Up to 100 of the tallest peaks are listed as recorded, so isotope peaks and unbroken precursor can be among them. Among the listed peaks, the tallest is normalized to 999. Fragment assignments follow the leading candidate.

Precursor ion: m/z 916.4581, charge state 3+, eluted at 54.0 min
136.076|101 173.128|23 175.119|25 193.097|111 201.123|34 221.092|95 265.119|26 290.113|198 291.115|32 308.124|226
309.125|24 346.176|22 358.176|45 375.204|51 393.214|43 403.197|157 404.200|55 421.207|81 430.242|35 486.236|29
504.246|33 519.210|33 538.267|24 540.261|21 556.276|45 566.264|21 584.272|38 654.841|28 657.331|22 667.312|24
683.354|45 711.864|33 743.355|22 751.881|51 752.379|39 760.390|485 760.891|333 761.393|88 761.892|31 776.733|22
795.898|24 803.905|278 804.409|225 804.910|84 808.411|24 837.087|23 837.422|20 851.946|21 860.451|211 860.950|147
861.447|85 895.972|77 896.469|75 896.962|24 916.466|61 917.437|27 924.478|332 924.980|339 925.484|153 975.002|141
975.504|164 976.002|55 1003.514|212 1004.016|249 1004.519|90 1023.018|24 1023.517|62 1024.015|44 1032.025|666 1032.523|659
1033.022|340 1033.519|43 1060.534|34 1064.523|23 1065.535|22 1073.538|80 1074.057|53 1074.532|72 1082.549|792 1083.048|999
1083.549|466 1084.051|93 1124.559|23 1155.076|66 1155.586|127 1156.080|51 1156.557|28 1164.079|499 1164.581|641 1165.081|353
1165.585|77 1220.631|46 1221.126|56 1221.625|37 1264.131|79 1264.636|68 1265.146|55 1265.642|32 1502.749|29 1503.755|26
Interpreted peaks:
175.12,y1
430.24,y4
654.84,y12²⁺
683.35,y13²⁺
711.86,y14²⁺
760.39,y15²⁺
803.91,y16²⁺
860.45,y17²⁺
895.97,y18²⁺
924.48,y19²⁺
975.00,y20²⁺
1003.51,y21²⁺
1032.03,y22²⁺
1082.55,y23²⁺
1164.08,y24²⁺
1220.63,y25²⁺
1264.13,y26²⁺
221.09,b2
308.12,b3
421.21,b4
584.27,b5
1502.75,y15-NH3
751.88,y15-NH3²⁺
1023.02,y22-H2O²⁺
1023.52,y22-NH3²⁺
1073.54,y23-H2O²⁺
1155.08,y24-H2O²⁺
290.11,b3-H2O
403.20,b4-H2O
566.26,b5-H2O
667.31,b6-H2O
193.10,a2
393.21,a4
556.28,a5
173.13,SL-CO internal
201.12,SL internal
265.12,YT internal
136.08,imm(Y)
291.12,b3-H2O iso1
309.13,b3 iso1
404.20,b4-H2O iso1
752.38,y15-NH3²⁺ iso1
760.89,y15²⁺ iso1
761.39,y15²⁺ iso2
761.89,y15²⁺ iso3
804.41,y16²⁺ iso1
804.91,y16²⁺ iso2
860.95,y17²⁺ iso1
861.45,y17²⁺ iso2
896.47,y18²⁺ iso1
924.98,y19²⁺ iso1
925.48,y19²⁺ iso2
975.50,y20²⁺ iso1
976.00,y20²⁺ iso2
1004.02,y21²⁺ iso1
1004.52,y21²⁺ iso2
1024.02,y22-NH3²⁺ iso1
1032.52,y22²⁺ iso1
1033.02,y22²⁺ iso2
1033.52,y22²⁺ iso3
1083.05,y23²⁺ iso1
1083.55,y23²⁺ iso2
1084.05,y23²⁺ iso3
1155.59,y24-H2O²⁺ iso1
1156.08,y24-H2O²⁺ iso2
1164.58,y24²⁺ iso1
1165.08,y24²⁺ iso2
1165.59,y24²⁺ iso3
1221.13,y25²⁺ iso1
1221.63,y25²⁺ iso2
1264.64,y26²⁺ iso1
1265.15,y26²⁺ iso2
1265.64,y26²⁺ iso3
1503.76,y15-NH3 iso1
Call: GYSLYTGGTGALSPGGPQAQNSPRPASR
Conf.: very high
Modified residues: none
Elemental formula: C117H183N37O40
Precursor error: +3.7 ppm
Backbone bonds with an ion: 17 of 27
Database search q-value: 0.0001
Protein match: EMILIN-1 (Emilin1, Q99K41)
Location: 28-55
Taxon: Mus musculus

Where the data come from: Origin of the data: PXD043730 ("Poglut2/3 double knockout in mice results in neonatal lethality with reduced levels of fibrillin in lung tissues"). The specimen is from Mus musculus. Protein cleavage by trypsin. Instrument: Q Exactive, HCD.